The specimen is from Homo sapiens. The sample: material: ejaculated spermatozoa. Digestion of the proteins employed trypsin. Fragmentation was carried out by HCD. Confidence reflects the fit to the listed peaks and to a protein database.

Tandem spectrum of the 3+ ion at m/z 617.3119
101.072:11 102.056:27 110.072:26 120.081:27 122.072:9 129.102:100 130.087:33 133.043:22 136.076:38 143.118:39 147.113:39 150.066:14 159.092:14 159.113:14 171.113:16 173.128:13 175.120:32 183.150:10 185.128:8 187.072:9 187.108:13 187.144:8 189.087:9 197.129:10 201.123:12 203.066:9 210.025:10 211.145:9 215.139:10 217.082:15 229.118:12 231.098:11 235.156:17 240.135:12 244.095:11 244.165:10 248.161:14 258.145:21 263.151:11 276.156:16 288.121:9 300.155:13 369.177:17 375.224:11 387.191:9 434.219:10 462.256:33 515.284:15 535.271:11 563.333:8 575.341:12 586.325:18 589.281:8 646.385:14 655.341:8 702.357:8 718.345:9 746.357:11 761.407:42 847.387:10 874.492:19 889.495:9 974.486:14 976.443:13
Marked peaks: E immonium (102.056), y1-H2O (129.102), y1-NH3 (130.087), C(cam) immonium (133.043), y1 (147.113), b5++ (258.145), y2 (276.156), SEA internal (288.121), IDA internal (300.155), y3 (375.224), AVSE internal (387.191), y4 (462.256), b5 (515.284), y5 (575.341), b6 (586.325), y6 (646.385), b7 (746.357), y7 (761.407), y8 (874.492), b9 (976.443)
Match: KAVSEAC(+57.02)TEIDAISVEK
How sure: firm, 99%
Competing matches: none
Modified residues: carbamidomethylation on C7
Elemental formula: C77H132N20O30S
Taxon: Homo sapiens
Order not fixed by the main ion series: K1-E5, T8-E9